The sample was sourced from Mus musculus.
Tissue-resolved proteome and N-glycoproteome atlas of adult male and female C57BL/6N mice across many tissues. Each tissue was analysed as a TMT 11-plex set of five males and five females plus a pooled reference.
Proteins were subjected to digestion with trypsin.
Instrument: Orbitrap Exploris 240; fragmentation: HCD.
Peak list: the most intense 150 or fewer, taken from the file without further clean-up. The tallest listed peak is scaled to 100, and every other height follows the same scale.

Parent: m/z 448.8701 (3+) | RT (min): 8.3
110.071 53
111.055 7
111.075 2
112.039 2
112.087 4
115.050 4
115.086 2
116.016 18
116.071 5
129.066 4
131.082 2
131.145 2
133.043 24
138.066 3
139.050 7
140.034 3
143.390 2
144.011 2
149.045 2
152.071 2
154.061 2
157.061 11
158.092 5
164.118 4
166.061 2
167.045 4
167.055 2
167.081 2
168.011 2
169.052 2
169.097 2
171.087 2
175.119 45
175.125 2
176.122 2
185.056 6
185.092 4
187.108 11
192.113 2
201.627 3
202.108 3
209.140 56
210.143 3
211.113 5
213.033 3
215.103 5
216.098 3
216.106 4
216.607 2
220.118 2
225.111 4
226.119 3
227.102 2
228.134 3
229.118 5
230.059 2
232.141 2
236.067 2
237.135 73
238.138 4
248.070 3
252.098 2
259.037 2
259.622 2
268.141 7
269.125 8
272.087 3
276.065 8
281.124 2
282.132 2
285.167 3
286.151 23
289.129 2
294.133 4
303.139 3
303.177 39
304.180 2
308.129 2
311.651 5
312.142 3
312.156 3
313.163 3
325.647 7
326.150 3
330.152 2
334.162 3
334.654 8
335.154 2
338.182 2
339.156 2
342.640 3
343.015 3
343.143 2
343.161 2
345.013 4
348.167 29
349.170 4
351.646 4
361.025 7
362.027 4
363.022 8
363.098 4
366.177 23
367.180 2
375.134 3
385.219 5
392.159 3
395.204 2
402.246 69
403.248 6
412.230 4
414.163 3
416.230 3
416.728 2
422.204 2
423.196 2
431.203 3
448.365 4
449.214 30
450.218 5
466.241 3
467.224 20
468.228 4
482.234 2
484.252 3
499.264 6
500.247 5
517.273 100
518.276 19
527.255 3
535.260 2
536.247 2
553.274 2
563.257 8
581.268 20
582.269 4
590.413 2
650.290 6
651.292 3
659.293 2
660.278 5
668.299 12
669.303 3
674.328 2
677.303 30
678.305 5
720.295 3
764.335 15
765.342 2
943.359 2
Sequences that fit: {"HVETNSC[Carbamidomethyl]DVQR": 0.99}
PTMs: carbamidomethylation on C7
Calculated mass: 1343.5888 Da
Intensity explained: 73%
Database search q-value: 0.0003
Source protein: Villin-1 (Vil1, Q62468)
Location: 128-138
Order taken from the database: H1-V2
Identified fragments: 175.119 (y_1), 303.177 (y_2), 402.246 (y_3), 201.627 (y_3²⁺), 517.273 (y_4), 677.303 (y_5), 339.156 (y_5²⁺), 764.335 (y_6), 237.135 (b_2), 366.177 (b_3), 467.224 (b_4), 581.268 (b_5), 668.299 (b_6), 334.654 (b_6²⁺), 943.359 (b_8), 158.092 (y_1-NH3), 285.167 (y_2-H2O), 286.151 (y_2-NH3), 385.219 (y_3-NH3), 499.264 (y_4-H2O), 500.247 (y_4-NH3), 659.293 (y_5-H2O), 660.278 (y_5-NH3), 330.152 (y_5-H2O²⁺), 348.167 (b_3-H2O), 225.111 (b_4-H2O²⁺), 563.257 (b_5-H2O), 282.132 (b_5-H2O²⁺), 650.290 (b_6-H2O), 325.647 (b_6-H2O²⁺), 209.140 (a_2), 338.182 (a_3), 553.274 (a_5), 187.108 (DV-CO internal), 215.103 (DV internal), 216.098 (TN internal), 228.134 (VQ internal), 229.118 (VE internal), 230.059 (SC[Carbamidomethyl]-H2O internal), 248.070 (SC[Carbamidomethyl] internal), 276.065 (C[Carbamidomethyl]D internal), 343.161 (DVQ internal), 363.098 (SC[Carbamidomethyl]D internal), 375.134 (C[Carbamidomethyl]DV internal), 110.071 (immonium H), 112.087 (immonium R-NH3), 133.043 (immonium C(cam)), 131.145 (reporter ion), 111.075 (immonium H M+1), 176.122 (y_1 M+1), 210.143 (a_2 M+1), 238.138 (b_2 M+1), 304.180 (y_2 M+1), 326.150 (b_6-H2O²⁺ M+1), 335.154 (b_6²⁺ M+1), 349.170 (b_3-H2O M+1), 367.180 (b_3 M+1), 403.248 (y_3 M+1), 468.228 (b_4 M+1), 518.276 (y_4 M+1), 582.269 (b_5 M+1), 651.292 (b_6-H2O M+1), 669.303 (b_6 M+1), 678.305 (y_5 M+1), 765.342 (y_6 M+1)